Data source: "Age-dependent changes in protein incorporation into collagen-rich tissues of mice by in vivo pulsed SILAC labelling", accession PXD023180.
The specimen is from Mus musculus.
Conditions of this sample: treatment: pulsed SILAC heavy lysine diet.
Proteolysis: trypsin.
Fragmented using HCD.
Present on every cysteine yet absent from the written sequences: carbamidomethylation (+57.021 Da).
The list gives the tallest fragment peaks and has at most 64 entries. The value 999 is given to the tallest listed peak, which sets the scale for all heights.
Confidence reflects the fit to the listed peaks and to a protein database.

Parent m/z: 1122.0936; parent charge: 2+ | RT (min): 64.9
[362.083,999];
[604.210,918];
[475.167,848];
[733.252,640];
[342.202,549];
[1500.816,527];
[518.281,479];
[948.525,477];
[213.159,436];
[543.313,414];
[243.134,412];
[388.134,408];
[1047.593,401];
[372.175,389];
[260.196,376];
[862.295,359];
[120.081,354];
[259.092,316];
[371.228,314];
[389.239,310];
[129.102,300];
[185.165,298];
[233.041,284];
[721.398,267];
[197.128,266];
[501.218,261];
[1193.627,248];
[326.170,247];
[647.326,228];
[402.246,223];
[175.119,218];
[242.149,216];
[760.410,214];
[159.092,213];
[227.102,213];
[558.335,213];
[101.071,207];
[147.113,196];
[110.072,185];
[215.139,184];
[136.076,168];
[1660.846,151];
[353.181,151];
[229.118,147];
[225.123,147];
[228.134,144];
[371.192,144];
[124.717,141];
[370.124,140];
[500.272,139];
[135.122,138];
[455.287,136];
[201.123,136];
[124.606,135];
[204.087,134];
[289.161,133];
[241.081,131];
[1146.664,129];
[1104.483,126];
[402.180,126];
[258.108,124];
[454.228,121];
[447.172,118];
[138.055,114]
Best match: LVEIQCPEQVVGGIYGVLNR [confident]
Modified residues: only the fixed ones
Bond coverage: 13 of 19
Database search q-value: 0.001
Protein match: Elongation factor 2 (Eef2, P58252)
Location: 746-765
Measured neutral mass: 2242.173 Da
Interpreted peaks:
m/z 101.071: immonium Q
m/z 136.076: immonium Y
m/z 175.119: y1
m/z 185.165: a2
m/z 213.159: b2
m/z 228.134: internal-GGI
m/z 289.161: y2
m/z 342.202: b3
m/z 353.181: internal-EIQ-H2O
m/z 371.192: internal-EIQ
m/z 402.180: internal-IQC
m/z 402.246: y3
m/z 454.228: internal-PEQV
m/z 455.287: b4
m/z 558.335: y5
m/z 721.398: y6
m/z 948.525: y9
m/z 1047.593: y10
m/z 1146.664: y11
m/z 1500.816: y14
m/z 1660.846: y15